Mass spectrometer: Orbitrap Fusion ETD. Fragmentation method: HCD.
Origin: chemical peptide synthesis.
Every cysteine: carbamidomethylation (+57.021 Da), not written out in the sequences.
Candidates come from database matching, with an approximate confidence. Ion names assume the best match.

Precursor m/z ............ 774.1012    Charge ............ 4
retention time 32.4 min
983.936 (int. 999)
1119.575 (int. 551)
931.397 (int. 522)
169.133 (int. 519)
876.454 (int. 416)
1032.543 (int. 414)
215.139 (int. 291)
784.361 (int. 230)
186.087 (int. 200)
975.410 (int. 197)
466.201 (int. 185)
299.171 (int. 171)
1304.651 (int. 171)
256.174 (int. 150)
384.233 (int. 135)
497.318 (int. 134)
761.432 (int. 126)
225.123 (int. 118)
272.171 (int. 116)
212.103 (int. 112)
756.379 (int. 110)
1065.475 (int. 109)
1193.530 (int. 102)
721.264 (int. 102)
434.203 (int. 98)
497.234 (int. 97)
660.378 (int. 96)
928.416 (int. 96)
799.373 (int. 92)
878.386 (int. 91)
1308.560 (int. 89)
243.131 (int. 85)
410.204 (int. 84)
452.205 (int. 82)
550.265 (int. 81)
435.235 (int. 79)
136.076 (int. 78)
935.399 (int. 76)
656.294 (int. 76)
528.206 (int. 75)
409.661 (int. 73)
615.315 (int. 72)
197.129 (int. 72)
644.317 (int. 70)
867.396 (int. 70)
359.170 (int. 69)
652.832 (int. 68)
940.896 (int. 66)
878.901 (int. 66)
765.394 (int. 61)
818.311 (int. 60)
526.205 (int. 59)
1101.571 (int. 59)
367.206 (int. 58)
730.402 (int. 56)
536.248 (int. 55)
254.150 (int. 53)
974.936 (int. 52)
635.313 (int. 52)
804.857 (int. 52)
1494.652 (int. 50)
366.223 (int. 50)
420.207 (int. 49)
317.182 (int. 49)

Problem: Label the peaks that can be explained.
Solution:
y2 272.171
y6 799.373
y7 928.416
y8 1065.475
y9 1193.530
y10 1308.560
y12 1494.652
y13 2+ 804.857
y14 2+ 878.386
y15 2+ 935.399
y16 2+ 983.936
y16 3+ 656.294
b4 435.235
b7 784.361
b8 931.397
b8 2+ 466.201
y16-H2O 2+ 974.936
b8-CH4SO 867.396
int. PNF 359.170
int. NSYY 528.206
imm(Y) 136.076
y14 2+ isotope 878.901

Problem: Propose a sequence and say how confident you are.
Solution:
1. LPHSEGYM[Oxidation]PVPNFNSVDQHENSYYPR - 99%

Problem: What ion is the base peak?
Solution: m/z 983.936 corresponds to y16 2+, i.e. the last 16 residues (PNFNSVDQHENSYYPR), charge 2+.